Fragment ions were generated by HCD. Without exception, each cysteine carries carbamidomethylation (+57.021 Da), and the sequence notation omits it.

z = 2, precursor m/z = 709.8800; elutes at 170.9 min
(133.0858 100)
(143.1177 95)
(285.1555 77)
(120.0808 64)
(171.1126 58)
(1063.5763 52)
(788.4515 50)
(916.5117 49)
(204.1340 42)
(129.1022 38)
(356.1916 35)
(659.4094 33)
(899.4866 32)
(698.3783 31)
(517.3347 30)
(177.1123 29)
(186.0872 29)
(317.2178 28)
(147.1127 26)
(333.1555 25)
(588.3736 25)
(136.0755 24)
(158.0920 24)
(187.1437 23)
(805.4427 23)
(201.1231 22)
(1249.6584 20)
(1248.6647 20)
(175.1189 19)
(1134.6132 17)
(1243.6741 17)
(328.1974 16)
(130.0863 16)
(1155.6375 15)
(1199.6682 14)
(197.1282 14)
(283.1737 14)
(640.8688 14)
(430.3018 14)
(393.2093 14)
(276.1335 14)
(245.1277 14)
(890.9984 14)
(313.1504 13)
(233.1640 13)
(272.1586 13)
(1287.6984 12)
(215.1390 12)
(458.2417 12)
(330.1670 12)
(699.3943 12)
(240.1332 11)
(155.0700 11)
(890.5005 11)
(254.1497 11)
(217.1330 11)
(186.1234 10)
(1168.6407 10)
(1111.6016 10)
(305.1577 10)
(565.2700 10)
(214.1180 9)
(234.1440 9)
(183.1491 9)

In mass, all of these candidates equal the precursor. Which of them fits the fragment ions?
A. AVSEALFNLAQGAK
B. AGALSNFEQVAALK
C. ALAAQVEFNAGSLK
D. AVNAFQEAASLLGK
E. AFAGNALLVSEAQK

Chosen: D (AVNAFQEAASLLGK). Matched fragment ions of the b and y series: 3 for A, 1 for B, 1 for C, 15 for D and 1 for E.

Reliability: secure, 99%
Peak annotations:
  120.0808 F immonium
  129.1022 y_1-H2O
  130.0863 y_1-NH3
  143.1177 a_2
  147.1127 y_1
  158.0920 internal NA-CO
  171.1126 b_2
  186.0872 internal NA
  186.1234 y_2-H2O
  201.1231 internal SL
  204.1340 y_2
  214.1180 internal VN
  254.1497 internal ASL-H2O
  272.1586 internal ASL
  276.1335 internal FQ
  285.1555 b_3
  317.2178 y_3
  328.1974 a_4
  333.1555 internal NAF
  356.1916 b_4
  430.3018 y_4
  517.3347 y_5
  588.3736 y_6
  659.4094 y_7
  788.4515 y_8
  899.4866 y_9-NH3
  916.5117 y_9
  1063.5763 y_10
  1134.6132 y_11
  1248.6647 y_12
  1249.6584 y_12 13C